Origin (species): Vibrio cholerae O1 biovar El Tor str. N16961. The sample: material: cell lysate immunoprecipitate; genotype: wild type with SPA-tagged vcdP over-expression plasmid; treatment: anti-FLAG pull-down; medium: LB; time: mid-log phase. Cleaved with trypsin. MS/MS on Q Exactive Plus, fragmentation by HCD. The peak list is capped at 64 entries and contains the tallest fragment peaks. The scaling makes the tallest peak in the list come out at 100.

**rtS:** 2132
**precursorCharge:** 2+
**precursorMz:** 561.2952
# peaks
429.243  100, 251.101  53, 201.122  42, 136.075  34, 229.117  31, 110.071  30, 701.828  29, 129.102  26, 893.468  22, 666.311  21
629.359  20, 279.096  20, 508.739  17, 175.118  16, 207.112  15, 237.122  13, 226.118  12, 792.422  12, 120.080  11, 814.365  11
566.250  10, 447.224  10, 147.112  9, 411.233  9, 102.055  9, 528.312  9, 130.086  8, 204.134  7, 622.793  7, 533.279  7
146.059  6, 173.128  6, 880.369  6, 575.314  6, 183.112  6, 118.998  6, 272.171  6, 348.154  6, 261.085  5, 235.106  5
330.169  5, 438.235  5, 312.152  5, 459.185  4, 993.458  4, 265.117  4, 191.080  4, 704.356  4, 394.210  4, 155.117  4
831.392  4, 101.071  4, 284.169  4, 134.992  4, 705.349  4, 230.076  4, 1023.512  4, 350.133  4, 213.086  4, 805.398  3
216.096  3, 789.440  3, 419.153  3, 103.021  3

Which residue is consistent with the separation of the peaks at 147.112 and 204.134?
For a gap of 57.022, the match is glycine (G), with residue mass 57.021.

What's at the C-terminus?
K, that is, lysine.

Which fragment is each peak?
y1 +K	147.11
y2 +G	204.13
y4 +PQ	429.24
y5 +V	528.31
y6 +T	629.36
y7 +Y	792.42
y8 +T	893.47
b2 +VE	229.12
b3 +T	330.17
y1-H2O	129.10
y1-NH3	130.09
y4-H2O	411.23
y8-H2O++	438.24
b3-H2O	312.15
a2	201.12
Imm-Q	101.07
Imm-E	102.06
Imm-Y	136.08

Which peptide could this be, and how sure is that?
VETYTVPQGK
Assignment confidence: 0.99
Alternative assignments: none in contention

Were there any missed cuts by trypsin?
Zero missed sites.

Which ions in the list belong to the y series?
y1, y2, y4, y5, y6, y7 and y8.

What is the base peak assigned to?
The identity of the m/z 429.243 peak is y4: the last 4 residues (PQGK), charge 1+.

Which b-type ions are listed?
b2 and b3.